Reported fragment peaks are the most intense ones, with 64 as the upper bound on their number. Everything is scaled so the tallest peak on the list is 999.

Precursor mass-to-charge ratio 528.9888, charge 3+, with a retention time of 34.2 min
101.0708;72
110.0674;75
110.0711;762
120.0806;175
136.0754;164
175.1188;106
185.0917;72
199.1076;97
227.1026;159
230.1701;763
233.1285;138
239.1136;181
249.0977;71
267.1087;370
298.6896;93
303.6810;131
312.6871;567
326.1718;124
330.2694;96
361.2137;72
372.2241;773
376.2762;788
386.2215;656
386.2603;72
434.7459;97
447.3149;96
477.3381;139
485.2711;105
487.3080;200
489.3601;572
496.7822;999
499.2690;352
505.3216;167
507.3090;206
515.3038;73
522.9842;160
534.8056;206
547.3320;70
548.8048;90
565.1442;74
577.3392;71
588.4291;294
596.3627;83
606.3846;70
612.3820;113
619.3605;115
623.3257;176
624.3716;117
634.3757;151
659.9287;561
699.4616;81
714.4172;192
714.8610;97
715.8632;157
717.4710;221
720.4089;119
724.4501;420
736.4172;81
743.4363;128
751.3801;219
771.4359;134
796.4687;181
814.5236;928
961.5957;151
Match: HEK(+229.16)FPEVLK(+229.16)
Posterior probability: 0.99
Modifications: a TMT 6/10/11-plex tag on K3 and a TMT 6/10/11-plex tag on K9
Molecular formula: C69[13C]8H123N15[15N]2O18
Source protein: Creatine kinase B-type (CKB, A0ABI7XBY7)
Residues: 388-396
Precursor neutral mass: 1583.945 Da
What each peak is:
m/z 110.0711: immonium H
m/z 120.0806: immonium F
m/z 199.1076: internal-PE-CO
m/z 227.1026: internal-PE
m/z 230.1701: tag ion
m/z 239.1136: a2
m/z 249.0977: b2-H2O
m/z 267.1087: b2
m/z 303.6810: b3-H2O++
m/z 312.6871: b3++
m/z 326.1718: internal-PEV
m/z 376.2762: y1
m/z 386.2215: b4++
m/z 434.7459: b5++
m/z 487.3080: internal-EK(+229.16)
m/z 489.3601: y2
m/z 499.2690: b6++
m/z 522.9842: precursor-H2O+++
m/z 548.8048: b7++
m/z 588.4291: y3
m/z 624.3716: b3
m/z 634.3757: internal-EK(+229.16)F
m/z 659.9287: y7++
m/z 699.4616: y4-H2O
m/z 717.4710: y4
m/z 724.4501: y8++
m/z 743.4363: a4
m/z 771.4359: b4
m/z 814.5236: y5
m/z 961.5957: y6

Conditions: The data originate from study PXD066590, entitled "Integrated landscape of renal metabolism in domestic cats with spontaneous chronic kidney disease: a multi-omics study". Sample organism: Felis catus. The sample: material: kidney medulla. The sample was digested using trypsin. Mass spectrometer: Orbitrap Fusion Lumos.